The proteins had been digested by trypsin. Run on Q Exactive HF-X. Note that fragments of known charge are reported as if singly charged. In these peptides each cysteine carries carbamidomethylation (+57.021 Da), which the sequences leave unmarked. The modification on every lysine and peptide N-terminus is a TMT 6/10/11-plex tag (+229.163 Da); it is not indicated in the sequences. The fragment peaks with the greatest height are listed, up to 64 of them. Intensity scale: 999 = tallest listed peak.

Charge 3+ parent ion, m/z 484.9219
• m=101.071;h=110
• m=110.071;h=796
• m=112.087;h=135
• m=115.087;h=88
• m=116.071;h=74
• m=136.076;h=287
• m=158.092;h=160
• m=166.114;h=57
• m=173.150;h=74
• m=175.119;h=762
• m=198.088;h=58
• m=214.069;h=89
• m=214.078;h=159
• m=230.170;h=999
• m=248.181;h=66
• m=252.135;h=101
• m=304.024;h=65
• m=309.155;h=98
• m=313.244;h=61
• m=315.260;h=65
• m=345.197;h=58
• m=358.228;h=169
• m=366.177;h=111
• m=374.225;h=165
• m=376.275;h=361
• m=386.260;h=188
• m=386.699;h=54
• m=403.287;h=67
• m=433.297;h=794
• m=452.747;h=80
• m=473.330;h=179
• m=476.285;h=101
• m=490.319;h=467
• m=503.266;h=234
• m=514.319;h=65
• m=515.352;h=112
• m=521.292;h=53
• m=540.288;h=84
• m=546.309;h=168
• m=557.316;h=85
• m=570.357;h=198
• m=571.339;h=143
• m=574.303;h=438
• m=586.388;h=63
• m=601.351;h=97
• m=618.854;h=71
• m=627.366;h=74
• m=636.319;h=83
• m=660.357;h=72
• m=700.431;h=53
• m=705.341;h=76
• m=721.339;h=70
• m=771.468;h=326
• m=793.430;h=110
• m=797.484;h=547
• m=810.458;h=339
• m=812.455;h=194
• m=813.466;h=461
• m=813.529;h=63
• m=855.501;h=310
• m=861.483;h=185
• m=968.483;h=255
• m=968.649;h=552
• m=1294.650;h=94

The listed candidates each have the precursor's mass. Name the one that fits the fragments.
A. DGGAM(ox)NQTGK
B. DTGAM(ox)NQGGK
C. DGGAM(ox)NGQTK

The answer is B. Compare the matched b and y ions: 3 for A, 7 for B and 2 for C.

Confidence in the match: confident, 99%
Annotation: 376.275 (y1); 433.297 (y2); 490.319 (y3); 345.197 (b1); 503.266 (b3); 574.303 (b4); 721.339 (b5); 601.351 (y4-NH3); 546.309 (a4); 101.071 (immonium Q); 230.170 (tag ion)